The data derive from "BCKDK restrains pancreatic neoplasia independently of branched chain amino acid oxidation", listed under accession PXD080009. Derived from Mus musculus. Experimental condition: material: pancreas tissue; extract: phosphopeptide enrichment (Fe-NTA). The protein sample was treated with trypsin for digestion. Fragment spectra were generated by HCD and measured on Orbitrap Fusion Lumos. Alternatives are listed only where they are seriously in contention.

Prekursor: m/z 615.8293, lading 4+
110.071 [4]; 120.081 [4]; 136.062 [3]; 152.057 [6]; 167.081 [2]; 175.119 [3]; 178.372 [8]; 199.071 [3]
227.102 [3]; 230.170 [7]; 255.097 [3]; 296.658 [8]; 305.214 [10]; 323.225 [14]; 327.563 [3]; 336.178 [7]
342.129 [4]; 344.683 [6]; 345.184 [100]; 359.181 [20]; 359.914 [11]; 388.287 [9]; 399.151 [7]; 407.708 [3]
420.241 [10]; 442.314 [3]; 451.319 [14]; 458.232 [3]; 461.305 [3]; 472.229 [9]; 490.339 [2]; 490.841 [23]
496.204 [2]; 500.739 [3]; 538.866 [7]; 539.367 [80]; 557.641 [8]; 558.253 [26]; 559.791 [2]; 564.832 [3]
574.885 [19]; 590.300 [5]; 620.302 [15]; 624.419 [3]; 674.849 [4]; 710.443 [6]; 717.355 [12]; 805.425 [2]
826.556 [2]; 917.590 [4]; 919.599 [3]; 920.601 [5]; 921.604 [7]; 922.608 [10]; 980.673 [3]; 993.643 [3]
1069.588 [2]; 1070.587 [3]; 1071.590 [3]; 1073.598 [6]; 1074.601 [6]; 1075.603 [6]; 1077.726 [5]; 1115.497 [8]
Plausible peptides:
1) [+304.2071]-DMS[+79.9663]PPEGDVAPPK[+304.2071]K[+304.2071]	confident, 99%
PTMs: a TMTpro tag on the N-terminus, phosphorylation on S3, a TMTpro tag on K13 and a TMTpro tag on K14; Calculated mass: 2459.2953 Da; Precursor error: -2.9 ppm; Protein: Capping protein inhibiting regulator of actin like (Cracdl, E9Q3M9); Observed mass: 2459.288 Da
Interpreted peaks: 305.214: tag ion, 327.563: y3 3+, 359.914: y4 3+, 399.151: internal PEGD, 420.241: b1, 442.314: y2 2+, 451.319: y1, 490.841: y3 2+, 496.204: internal PPEGD, 539.367: y4 2+, 574.885: y5 2+, 620.302: b3-H3PO4, 624.419: y6 2+, 710.443: y8 2+, 717.355: b4-H3PO4, 980.673: y3, 1077.726: y4, 1115.497: b8-H3PO4